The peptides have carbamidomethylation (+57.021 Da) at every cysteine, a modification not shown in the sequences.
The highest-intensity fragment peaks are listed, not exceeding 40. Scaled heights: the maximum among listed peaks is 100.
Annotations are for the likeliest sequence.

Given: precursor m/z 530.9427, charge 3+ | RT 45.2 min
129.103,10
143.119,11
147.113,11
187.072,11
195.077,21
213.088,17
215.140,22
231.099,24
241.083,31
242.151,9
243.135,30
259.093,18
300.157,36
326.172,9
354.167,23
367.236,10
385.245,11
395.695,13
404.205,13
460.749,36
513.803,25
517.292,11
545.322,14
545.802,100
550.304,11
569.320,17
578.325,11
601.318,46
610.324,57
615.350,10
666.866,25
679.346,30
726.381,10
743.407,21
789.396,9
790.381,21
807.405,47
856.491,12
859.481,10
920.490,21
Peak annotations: 147.113 -> y1 +K, 550.304 -> y4 +QM[+15.9949]K, 679.346 -> y5 +E, 807.405 -> y6 +Q, 404.205 -> y6++, 920.490 -> y7 +I, 460.749 -> y7++, 517.292 -> y8++ +L, 545.802 -> y9++ +G, 610.324 -> y10++ +E, 666.866 -> y11++ +L, 259.093 -> b2 +EE, 129.103 -> y1-H2O, 615.350 -> y5-CH4SO, 743.407 -> y6-CH4SO, 789.396 -> y6-H2O, 790.381 -> y6-NH3, 395.695 -> y6-NH3++, 856.491 -> y7-CH4SO, 513.803 -> y9-CH4SO++, 578.325 -> y10-CH4SO++, 601.318 -> y10-H2O++, 241.083 -> b2-H2O, 354.167 -> b3-H2O, 231.099 -> a2, 187.072 -> internal EG, 215.140 -> internal EL-CO, 242.151 -> internal IQ, 243.135 -> internal EL, 300.157 -> internal LEG
First choice: EELEGLIQEQM[+15.9949]KK [high]
Formula: C67H115N17O25S; Species: Homo sapiens; Neutral mass: 1589.806 Da

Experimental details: Species: Homo sapiens. Proteolysis was carried out with trypsin. Fragmentation was carried out by HCD.